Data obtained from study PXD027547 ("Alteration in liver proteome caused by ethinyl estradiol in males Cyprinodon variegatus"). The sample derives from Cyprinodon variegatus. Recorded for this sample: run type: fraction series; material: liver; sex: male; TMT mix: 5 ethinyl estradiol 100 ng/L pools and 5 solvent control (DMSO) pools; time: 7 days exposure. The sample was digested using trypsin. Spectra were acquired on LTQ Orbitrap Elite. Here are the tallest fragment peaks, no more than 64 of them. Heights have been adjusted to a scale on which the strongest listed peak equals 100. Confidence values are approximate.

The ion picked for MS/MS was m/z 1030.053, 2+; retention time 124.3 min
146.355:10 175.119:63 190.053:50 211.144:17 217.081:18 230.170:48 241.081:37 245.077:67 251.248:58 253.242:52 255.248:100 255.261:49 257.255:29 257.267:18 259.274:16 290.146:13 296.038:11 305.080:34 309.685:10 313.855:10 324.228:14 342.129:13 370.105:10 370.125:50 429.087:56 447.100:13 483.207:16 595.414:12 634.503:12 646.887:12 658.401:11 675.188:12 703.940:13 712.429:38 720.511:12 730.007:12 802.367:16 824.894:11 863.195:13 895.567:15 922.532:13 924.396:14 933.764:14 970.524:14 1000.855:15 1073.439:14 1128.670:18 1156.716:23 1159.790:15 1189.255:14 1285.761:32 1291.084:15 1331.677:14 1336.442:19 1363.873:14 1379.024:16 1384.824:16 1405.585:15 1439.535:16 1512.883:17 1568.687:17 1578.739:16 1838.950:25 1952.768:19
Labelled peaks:
175.119 y1
190.053 b1
230.170 whole tag
241.081 b2-CH4SO
290.146 y2
305.080 b2
370.125 b3-CH4SO
483.207 b4-CH4SO
712.429 y6
1156.716 y8
1285.761 y9
1384.824 y10
1512.883 y11
ID: (ac)-M(ox)DEIQVESK(tmt)PLLVDR - secure
PTMs: acetylation on the N-terminus, oxidation on M1 and a TMT 6/10/11-plex tag on K9
Calculated mass: 2058.0870 Da
Explained intensity: 30%
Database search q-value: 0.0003
Neutral mass: 2058.091 Da
Residues the ladder does not order: E3-I4, S8-K9, P10-V13